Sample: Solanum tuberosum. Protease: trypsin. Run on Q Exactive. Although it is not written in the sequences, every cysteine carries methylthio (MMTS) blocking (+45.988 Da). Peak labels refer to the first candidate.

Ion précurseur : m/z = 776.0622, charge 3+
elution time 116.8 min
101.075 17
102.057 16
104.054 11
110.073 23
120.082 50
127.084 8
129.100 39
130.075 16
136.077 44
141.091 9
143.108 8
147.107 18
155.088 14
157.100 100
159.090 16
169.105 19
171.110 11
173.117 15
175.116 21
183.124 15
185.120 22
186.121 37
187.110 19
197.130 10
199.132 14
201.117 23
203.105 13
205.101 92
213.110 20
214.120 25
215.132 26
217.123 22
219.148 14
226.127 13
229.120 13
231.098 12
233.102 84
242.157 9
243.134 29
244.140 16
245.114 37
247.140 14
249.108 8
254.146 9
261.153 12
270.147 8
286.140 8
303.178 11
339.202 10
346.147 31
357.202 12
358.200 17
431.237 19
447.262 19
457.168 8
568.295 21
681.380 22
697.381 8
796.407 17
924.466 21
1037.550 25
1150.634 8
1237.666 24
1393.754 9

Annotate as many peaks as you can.
y(2) (303.178) | y(3) (431.237) | y(4) (568.295) | y(5) (681.380) | y(6) (796.407) | y(7) (924.466) | y(8) (1037.550) | y(9) (1150.634) | y(10) (1237.666) | y(12) (1393.754) | y(12)++ (697.381) | a(2) (205.101) | internal DLG (286.140) | imm. E (102.057) | imm. M (104.054) | imm. H (110.073)

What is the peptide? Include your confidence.
TMLETEDLGVSILQDLHQQR - firm

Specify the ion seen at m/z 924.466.
Identity of m/z 924.466: y(7) - the last 7 residues (QDLHQQR), charge 1+.

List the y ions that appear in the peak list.
y2, y3, y4, y5, y6, y7, y8, y9, y10 and y12.

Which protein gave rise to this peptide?
Vesicle transport v-SNARE N-terminal domain-containing protein (KY290_018835, A0ABQ7VFB6), residues 143 to 162; it is shared, with other genes numbering 2.